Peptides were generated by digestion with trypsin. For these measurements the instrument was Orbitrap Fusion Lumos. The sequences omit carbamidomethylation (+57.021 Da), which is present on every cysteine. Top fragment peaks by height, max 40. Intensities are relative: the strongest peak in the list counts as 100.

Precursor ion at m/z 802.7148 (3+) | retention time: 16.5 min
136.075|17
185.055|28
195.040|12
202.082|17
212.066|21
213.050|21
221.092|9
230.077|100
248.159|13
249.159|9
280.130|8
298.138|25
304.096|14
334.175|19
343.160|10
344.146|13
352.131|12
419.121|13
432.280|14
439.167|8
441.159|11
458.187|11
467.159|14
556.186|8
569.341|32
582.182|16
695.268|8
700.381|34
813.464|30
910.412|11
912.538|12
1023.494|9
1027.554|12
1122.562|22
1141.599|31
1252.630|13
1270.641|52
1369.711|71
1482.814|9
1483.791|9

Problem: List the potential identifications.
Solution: DNLDDMGYIVENDVIMHALTK
Posterior probability: 99%
Lower-ranked matches: -

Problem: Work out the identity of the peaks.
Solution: Y immonium at 136.075, a2+ at 202.082, b2-H2O+ at 212.066, b2-NH3+ at 213.050, int GY at 221.092, b2+ at 230.077, y2+ at 248.159, int DMG at 304.096, int GYI at 334.175, b3+ at 343.160, int LDD at 344.146, int MGY at 352.131, int DDMG at 419.121, y4+ at 432.280, b4-NH3+ at 441.159, b4+ at 458.187, int DMGY at 467.159, b5-NH3+ at 556.186, y5+ at 569.341, y6+ at 700.381, y7+ at 813.464, y8+ at 912.538, y18-H2O++ at 1023.494, y9+ at 1027.554, y10+ at 1141.599, y11-H2O+ at 1252.630, y11+ at 1270.641, y12+ at 1369.711

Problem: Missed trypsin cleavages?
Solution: No, none.

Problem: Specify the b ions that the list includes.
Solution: b2, b3 and b4.

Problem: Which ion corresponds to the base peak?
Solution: At m/z 230.077: b2+, corresponding to the first 2 residues (DN), charge 1+.